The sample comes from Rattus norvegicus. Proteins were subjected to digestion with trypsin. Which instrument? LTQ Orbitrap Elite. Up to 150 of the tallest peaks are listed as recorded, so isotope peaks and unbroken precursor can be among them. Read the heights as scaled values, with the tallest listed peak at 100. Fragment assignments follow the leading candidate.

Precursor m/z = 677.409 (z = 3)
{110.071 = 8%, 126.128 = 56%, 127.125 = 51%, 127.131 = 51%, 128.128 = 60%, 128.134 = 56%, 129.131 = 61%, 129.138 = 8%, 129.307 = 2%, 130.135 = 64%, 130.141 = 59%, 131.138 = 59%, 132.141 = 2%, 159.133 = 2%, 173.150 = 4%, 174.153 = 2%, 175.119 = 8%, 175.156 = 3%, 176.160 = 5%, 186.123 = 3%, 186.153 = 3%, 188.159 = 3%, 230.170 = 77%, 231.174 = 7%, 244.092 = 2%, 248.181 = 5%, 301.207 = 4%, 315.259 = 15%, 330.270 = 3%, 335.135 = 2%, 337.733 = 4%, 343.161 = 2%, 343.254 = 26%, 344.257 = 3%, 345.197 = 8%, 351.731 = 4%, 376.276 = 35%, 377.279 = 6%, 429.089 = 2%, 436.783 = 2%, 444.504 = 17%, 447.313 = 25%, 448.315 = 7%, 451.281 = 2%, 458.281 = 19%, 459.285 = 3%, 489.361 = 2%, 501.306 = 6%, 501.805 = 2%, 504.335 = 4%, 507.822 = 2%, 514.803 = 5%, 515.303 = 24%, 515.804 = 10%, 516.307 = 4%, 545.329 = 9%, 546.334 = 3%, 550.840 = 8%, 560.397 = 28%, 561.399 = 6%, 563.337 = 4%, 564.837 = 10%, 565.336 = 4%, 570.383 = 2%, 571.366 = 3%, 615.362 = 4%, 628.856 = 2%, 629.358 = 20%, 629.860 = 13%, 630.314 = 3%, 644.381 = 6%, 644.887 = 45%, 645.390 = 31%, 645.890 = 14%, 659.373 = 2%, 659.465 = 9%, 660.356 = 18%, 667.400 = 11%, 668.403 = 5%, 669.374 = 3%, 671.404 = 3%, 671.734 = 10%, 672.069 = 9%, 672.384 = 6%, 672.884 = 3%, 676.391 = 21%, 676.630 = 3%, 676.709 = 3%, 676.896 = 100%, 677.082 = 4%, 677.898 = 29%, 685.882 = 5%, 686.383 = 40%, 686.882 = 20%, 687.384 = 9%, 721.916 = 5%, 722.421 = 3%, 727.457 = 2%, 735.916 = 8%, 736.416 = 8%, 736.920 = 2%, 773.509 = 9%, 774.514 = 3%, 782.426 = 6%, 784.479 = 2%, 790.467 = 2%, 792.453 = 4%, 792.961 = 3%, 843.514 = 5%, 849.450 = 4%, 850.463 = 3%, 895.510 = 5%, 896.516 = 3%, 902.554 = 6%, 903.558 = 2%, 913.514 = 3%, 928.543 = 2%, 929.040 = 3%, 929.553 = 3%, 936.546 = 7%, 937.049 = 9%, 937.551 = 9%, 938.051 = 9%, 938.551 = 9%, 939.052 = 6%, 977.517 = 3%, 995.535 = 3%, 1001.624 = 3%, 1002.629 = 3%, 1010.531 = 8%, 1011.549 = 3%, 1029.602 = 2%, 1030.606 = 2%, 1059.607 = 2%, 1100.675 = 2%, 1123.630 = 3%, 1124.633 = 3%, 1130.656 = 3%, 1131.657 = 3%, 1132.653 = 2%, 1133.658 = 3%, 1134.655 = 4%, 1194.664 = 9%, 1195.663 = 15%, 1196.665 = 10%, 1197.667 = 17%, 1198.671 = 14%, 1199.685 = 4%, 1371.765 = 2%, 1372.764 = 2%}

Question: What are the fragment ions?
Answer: [(376.276, "y1"), (447.313, "y2"), (560.397, "y3"), (659.465, "y4"), (773.509, "y5"), (902.554, "y6"), (1001.624, "y7"), (1130.656, "y8"), (843.514, "y11(2+)"), (345.197, "b1"), (351.731, "b2(2+)"), (1029.602, "b5"), (515.303, "b5(2+)"), (564.837, "b6(2+)"), (629.358, "b7(2+)"), (1371.765, "b8"), (686.383, "b8(2+)"), (735.916, "b9(2+)"), (792.453, "b10(2+)"), (671.404, "parent-18(3+)"), (671.734, "parent-17(3+)"), (343.161, "VEN internal"), (230.170, "intact tag"), (126.128, "reporter ion"), (127.125, "reporter ion"), (127.131, "reporter ion"), (128.128, "reporter ion"), (128.134, "reporter ion"), (129.131, "reporter ion"), (129.138, "reporter ion"), (130.135, "reporter ion"), (130.141, "reporter ion"), (131.138, "reporter ion"), (132.141, "reporter ion isotope"), (231.174, "intact tag isotope"), (377.279, "y1 isotope"), (448.315, "y2 isotope"), (515.804, "b5(2+) isotope"), (516.307, "b5(2+) 2nd isotope"), (561.399, "y3 isotope"), (565.336, "b6(2+) isotope"), (629.860, "b7(2+) isotope"), (672.069, "parent-17(3+) isotope"), (686.882, "b8(2+) isotope"), (687.384, "b8(2+) 2nd isotope"), (736.416, "b9(2+) isotope"), (736.920, "b9(2+) 2nd isotope"), (774.514, "y5 isotope"), (792.961, "b10(2+) isotope"), (903.558, "y6 isotope"), (1002.629, "y7 isotope"), (1030.606, "b5 isotope"), (1131.657, "y8 isotope"), (1132.653, "y8 2nd isotope"), (1372.764, "b8 isotope")]

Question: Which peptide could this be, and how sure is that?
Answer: (tmt)-DK(tmt)PTEVENVLAK(tmt)
Posterior probability: 99%

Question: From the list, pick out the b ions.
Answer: b1, b2, b5, b6, b7, b8, b9 and b10.

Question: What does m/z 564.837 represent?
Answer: The annotation at m/z 564.837 is b6(2+), which stands for the first 6 residues (DKPTEV), charge 2+.

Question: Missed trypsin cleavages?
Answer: Missed cleavages: none.

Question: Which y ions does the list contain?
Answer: y1, y2, y3, y4, y5, y6, y7, y8 and y11.